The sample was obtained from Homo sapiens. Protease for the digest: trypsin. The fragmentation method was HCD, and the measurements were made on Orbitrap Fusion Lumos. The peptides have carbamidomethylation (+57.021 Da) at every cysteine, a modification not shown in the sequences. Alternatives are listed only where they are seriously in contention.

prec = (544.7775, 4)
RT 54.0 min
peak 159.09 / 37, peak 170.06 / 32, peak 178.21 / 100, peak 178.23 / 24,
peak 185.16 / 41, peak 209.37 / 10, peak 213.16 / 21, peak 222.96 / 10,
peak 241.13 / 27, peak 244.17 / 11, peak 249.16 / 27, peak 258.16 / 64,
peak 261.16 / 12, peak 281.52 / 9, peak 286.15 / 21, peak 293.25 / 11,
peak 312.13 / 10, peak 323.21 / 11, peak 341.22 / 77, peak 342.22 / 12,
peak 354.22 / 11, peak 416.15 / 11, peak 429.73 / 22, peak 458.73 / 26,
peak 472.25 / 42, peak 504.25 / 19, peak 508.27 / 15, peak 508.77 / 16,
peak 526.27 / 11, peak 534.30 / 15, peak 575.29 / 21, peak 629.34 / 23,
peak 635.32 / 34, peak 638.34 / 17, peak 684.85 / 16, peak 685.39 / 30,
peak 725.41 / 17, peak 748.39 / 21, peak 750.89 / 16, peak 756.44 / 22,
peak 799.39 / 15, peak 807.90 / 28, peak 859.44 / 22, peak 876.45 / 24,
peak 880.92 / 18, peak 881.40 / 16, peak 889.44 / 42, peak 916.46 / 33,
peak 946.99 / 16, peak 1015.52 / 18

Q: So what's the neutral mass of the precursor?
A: Neutral mass: 2175.081 Da; formula: (m/z − 1.00728) × 4.

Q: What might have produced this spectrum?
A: WVIYNDQK(+114.04)VCASEKPPK, probability 99%

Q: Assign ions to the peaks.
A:
  159.09 imm(W)
  185.16 int(VI-28)
  213.16 int(VI)
  244.17 y2
  258.16 a2
  286.15 b2
  323.21 y3-18
  341.22 y3
  342.22 int(K(+114.04)V)
  458.73 y8^2+
  508.27 y9^2+
  629.34 y10^2+
  684.85 y11-17^2+
  685.39 y6
  750.89 y12^2+
  799.39 y13-17^2+
  807.90 y13^2+
  880.92 y14-17^2+
  889.44 y14^2+
  916.46 y8
  1015.52 y9

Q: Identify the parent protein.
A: Ubiquitin carboxyl-terminal hydrolase 5 (USP5, P45974), residues 829 to 845.

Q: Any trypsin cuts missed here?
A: Zero missed sites.

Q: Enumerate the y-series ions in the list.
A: y2, y3, y6, y8, y9, y10, y12, y13 and y14.

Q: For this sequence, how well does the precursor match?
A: The computed m/z is 544.7768; the error is therefore +1.2 ppm.